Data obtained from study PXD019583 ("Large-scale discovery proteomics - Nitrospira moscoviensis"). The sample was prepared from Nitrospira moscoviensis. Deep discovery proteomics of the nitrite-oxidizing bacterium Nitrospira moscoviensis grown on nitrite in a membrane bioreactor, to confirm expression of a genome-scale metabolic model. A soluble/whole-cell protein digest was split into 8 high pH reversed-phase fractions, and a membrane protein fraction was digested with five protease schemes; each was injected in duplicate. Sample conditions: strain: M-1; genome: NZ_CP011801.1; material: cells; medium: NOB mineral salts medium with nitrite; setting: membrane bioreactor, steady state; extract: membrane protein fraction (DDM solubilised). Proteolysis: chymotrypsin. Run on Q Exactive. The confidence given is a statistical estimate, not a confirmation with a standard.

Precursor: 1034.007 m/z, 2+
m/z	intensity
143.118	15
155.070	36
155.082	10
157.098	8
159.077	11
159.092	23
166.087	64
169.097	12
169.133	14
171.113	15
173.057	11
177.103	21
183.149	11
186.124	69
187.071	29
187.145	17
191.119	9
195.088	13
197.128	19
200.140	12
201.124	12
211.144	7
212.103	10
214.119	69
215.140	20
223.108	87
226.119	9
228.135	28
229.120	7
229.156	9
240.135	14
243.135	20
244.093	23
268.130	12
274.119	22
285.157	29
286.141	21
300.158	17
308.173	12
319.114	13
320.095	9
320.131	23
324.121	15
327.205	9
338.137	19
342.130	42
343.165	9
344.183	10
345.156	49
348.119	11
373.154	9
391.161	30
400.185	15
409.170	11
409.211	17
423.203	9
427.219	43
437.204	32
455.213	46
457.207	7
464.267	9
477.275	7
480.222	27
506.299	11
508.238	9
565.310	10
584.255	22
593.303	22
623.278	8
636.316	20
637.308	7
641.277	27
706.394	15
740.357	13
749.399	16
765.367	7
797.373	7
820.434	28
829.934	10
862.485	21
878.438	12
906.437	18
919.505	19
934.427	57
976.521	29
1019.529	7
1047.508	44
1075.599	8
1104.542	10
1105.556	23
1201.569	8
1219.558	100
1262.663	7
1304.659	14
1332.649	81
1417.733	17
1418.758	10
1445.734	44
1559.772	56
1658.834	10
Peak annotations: 166.087 (y(1) +F); 223.108 (y(2) +G); 338.137 (y(3) +D); 409.170 (y(4) +A); 508.238 (y(5) +V); 342.130 (b(3) +(pyro)-QET); 455.213 (b(4) +L); 584.255 (b(5) +E); 641.277 (b(6) +G); 740.357 (b(7) +V); 797.373 (b(8) +G); 934.427 (b(9) +H); 1047.508 (b(10) +L); 1104.542 (b(11) +G); 1219.558 (b(12) +D); 1332.649 (b(13) +L); 1445.734 (b(14) +I); 1559.772 (b(15) +N); 1658.834 (b(16) +V); 829.934 (b(16)^2+); 391.161 (y(4)-H2O); 324.121 (b(3)-H2O); 437.204 (b(4)-H2O); 623.278 (b(6)-H2O); 1201.569 (b(12)-H2O); 427.219 (a(4)); 906.437 (a(9)); 1417.733 (a(14)); 214.119 (GVG internal); 244.093 (ADG internal); 268.130 (EGV-H2O internal); 285.157 (NVA internal); 286.141 (EGV internal); 300.158 (LEG internal); 308.173 (GHL internal); 327.205 (INV internal); 344.183 (ETL internal); 400.185 (NVAD internal)
Proposed peptide: (pyro)-QETLEGVGHLGDLINVADGF [99%]
Elemental formula: C91H139N23O32
Theoretical neutral mass: 2065.9956 Da
Explained intensity: 53%
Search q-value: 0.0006
Protein match: Large ribosomal subunit protein bL9 (rplI, A0A0K2G6G8)
Observed mass: 2065.999 Da
Order not fixed by the main ion series: Q1-T3